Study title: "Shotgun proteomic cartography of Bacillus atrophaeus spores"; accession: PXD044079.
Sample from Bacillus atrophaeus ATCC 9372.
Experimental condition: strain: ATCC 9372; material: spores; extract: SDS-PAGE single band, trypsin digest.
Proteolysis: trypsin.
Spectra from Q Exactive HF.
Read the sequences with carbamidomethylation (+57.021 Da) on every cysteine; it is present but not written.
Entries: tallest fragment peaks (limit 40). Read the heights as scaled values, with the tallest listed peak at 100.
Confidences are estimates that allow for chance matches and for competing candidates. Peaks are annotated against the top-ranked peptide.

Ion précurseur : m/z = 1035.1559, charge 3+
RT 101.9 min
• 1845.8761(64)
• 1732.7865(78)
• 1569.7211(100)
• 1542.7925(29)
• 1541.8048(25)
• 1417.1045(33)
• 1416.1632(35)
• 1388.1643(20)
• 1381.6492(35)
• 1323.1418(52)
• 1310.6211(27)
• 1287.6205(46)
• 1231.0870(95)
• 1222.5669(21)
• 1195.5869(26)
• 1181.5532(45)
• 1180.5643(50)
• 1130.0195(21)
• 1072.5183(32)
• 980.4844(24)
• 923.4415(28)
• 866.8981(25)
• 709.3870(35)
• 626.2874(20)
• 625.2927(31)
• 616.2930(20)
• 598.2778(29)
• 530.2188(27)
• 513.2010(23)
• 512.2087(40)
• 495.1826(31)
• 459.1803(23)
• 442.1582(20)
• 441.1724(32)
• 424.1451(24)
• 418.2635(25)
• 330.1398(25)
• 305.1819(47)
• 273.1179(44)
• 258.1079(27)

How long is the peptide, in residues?
29 residues long.

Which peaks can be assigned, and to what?
y3 (305.1819), y4 (418.2635), y6 (709.3870), y10 (1195.5869), y11 (1310.6211), y12 (1381.6492), y14 (1569.7211), y15 (1732.7865), y15(2+) (866.8981), y16 (1845.8761), y16(2+) (923.4415), y19(2+) (1072.5183), y20(2+) (1130.0195), y21(2+) (1180.5643), y22(2+) (1231.0870), y23(2+) (1287.6205), y24(2+) (1323.1418), y26(2+) (1416.1632), b3 (273.1179), b4 (330.1398), b5 (459.1803), b6 (530.2188), y22-NH3(2+) (1222.5669), b5-H2O (441.1724), b5-NH3 (442.1582), b6-H2O (512.2087), b6-NH3 (513.2010), b7-H2O (625.2927), b7-NH3 (626.2874), int(GEA) (258.1079)

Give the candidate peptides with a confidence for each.
SGQGEALTTDNAILYGMADENKDYQLTGK (99%)

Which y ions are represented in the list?
y3, y4, y6, y10, y11, y12, y14, y15, y16, y19, y20, y21, y22, y23, y24 and y26.